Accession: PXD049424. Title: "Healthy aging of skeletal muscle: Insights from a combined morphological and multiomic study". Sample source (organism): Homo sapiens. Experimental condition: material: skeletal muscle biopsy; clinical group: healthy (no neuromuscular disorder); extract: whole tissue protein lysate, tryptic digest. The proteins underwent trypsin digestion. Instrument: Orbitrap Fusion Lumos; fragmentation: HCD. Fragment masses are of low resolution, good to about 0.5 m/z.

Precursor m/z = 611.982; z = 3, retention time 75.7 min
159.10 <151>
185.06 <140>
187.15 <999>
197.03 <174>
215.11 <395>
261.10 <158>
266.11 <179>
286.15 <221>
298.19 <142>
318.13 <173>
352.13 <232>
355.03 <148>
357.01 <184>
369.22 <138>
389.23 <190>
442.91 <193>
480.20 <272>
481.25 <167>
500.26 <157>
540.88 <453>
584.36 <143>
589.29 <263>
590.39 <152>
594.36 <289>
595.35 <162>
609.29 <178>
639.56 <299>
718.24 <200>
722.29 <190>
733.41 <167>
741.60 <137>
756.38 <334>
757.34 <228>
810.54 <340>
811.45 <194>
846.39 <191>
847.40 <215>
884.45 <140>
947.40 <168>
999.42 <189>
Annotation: y5 at 609.29; y6 at 756.38; y7 at 884.45; y7^2 at 442.91; y8 at 999.42; y8^2 at 500.26; y13^2 at 810.54; y13^3 at 540.88; b2 at 215.11; b3 at 352.13; b6 at 722.29; b2-18 at 197.03; a2 at 187.15; y4 or b4 at 480.20
Proposed peptide: TLHQLEIDKFEFGEK [0.99]
Chemical formula: C84H128N20O26; Share of listed intensity explained: 47%; Cleavages seen: 7 of 14; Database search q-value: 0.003; Source protein: Troponin T, fast skeletal muscle (TNNT3, P45378); Species: Homo sapiens